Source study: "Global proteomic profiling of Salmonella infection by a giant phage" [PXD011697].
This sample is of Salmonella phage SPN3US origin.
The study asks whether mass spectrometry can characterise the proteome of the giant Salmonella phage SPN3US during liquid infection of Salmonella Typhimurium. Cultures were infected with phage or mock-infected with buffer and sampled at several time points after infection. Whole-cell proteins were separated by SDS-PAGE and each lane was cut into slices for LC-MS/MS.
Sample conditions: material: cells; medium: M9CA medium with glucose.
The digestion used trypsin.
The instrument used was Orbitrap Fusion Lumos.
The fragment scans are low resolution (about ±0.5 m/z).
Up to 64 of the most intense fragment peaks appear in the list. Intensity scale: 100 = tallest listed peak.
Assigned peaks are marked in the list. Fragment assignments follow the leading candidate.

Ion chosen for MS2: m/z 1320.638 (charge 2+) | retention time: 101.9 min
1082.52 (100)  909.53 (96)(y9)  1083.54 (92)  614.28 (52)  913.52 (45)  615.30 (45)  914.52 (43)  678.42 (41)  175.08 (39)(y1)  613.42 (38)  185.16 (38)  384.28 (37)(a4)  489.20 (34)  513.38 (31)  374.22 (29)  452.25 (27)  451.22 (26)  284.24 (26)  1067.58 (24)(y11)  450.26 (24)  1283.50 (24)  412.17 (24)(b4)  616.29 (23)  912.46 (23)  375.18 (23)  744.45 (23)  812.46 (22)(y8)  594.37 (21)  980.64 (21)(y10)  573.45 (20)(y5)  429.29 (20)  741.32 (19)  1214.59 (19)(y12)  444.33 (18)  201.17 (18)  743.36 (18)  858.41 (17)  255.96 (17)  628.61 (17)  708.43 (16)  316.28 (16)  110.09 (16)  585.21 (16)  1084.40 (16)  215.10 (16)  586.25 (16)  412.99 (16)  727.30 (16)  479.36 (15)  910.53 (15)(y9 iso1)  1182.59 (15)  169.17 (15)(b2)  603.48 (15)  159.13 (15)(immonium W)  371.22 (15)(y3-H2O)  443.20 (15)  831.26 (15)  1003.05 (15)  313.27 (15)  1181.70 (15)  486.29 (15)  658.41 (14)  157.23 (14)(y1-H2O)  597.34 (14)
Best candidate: APGWPWNDLTQC[+57.0215]FSAPPAAAIVDR 90%
Modified residues: carbamidomethylation on C12 | Calculated mass: 2639.2591 Da | Cleavages seen: 9 of 23